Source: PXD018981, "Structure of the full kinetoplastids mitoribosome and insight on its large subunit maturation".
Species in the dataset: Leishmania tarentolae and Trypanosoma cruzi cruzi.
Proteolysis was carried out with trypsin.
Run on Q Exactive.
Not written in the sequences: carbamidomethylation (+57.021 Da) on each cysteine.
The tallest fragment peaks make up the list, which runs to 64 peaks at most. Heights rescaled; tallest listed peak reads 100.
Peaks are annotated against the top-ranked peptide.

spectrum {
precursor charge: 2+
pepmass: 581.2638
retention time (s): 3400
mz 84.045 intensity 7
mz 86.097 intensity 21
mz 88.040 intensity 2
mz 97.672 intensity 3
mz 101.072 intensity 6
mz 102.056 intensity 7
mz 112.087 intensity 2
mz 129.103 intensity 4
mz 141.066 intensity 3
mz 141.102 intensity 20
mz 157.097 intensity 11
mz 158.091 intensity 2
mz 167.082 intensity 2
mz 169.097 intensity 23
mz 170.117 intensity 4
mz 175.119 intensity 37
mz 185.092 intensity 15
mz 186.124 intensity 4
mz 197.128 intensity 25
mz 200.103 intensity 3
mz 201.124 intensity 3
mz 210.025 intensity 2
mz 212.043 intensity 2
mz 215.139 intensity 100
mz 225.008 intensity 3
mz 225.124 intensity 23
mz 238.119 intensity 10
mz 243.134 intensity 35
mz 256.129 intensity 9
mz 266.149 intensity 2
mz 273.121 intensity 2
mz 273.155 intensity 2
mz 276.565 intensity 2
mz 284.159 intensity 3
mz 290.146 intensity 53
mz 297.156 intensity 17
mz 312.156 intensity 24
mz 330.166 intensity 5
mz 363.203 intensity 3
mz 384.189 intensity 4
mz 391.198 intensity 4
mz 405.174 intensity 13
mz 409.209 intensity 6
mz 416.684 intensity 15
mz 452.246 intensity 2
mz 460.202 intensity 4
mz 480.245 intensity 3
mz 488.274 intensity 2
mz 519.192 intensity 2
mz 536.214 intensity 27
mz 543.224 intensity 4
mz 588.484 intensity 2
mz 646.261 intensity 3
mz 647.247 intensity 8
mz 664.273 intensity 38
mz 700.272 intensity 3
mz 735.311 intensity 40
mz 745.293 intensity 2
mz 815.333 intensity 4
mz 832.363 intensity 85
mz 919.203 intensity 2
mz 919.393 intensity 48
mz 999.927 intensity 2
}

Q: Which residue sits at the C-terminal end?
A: R, that is, arginine.

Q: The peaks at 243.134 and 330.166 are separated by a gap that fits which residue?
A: The two peaks differ by 87.032; this matches serine (S), residue mass 87.032.

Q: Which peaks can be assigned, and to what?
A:
84.045 → immonium E-H2O
86.097 → immonium L/I
88.040 → immonium D
101.072 → immonium Q
102.056 → a1
112.087 → immonium R-NH3
141.102 → int PA-CO
157.097 → int SP-CO
158.091 → y1-NH3
167.082 → int SP-H2O
169.097 → int PA
175.119 → y1
185.092 → int SP
200.103 → int AQ
201.124 → int LS
215.139 → a2
225.124 → b2-H2O
238.119 → int SPA-H2O
243.134 → b2
256.129 → int SPA
273.121 → y2-NH3
290.146 → y2
297.156 → int PAQ
312.156 → b3-H2O
330.166 → b3
384.189 → int SPAQ
405.174 → y3
409.209 → b4-H2O
416.684 → y7^2
460.202 → y8^2
480.245 → b5-H2O
519.192 → y4-NH3
536.214 → y4
543.224 → int PAQMD
646.261 → y5-H2O
647.247 → y5-NH3
664.273 → y5
735.311 → y6
815.333 → y7-NH3
832.363 → y7
919.393 → y8

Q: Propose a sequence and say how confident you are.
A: ELSPAQMDDR - 99%

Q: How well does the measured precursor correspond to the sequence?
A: By calculation the m/z is 581.2639, which means an error of -0.1 ppm.